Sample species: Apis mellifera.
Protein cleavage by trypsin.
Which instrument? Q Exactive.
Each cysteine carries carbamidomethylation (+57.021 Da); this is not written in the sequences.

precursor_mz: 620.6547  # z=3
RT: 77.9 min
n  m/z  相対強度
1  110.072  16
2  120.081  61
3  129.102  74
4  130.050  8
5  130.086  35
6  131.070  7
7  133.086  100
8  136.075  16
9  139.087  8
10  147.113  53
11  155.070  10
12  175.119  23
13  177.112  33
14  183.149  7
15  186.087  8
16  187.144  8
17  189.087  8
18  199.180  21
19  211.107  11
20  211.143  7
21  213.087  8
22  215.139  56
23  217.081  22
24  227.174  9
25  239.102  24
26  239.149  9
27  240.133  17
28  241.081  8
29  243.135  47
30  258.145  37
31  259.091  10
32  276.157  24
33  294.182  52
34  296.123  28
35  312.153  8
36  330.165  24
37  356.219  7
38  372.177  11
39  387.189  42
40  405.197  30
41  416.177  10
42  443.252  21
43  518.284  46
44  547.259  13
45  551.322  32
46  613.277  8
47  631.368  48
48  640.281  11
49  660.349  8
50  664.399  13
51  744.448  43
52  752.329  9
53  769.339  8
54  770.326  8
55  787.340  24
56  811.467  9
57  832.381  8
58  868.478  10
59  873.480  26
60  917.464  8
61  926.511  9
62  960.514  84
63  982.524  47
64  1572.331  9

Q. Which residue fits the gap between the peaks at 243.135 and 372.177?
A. The interval measures 129.042 and matches glutamate (E), residue mass 129.043.

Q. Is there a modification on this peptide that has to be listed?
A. No, none to report.

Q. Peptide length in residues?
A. It has 16 residues.

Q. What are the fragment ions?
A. 129.102: y1-H2O, 130.086: y1-NH3, 147.113: y1, 186.087: int GQ, 189.087: int SE-CO, 199.180: int LL-CO, 215.139: a2, 217.081: int SE, 227.174: int LL, 241.081: int EE-H2O, 243.135: b2, 258.145: y2-H2O, 259.091: int EE, 276.157: y2, 312.153: int ELS-H2O, 330.165: int ELS, 356.219: int ELL, 372.177: b3, 387.189: y3-H2O, 405.197: y3, 416.177: int ETGQ, 443.252: int LSEL, 518.284: y4, 631.368: y5, 640.281: b6-H2O, 744.448: y6, 769.339: b7-H2O, 770.326: b7-NH3, 787.340: b7, 873.480: y7, 960.514: y8

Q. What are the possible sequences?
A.
  LEETGQELSELLLEEK, 0.99

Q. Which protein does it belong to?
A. ADP-ribosylation factor-like protein 3 (408522, A0A7M7R2R4), residues 100 to 115.

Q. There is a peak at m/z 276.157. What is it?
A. m/z 276.157 represents y2, namely the last 2 residues (EK), charge 1+.

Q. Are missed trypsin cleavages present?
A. No, none.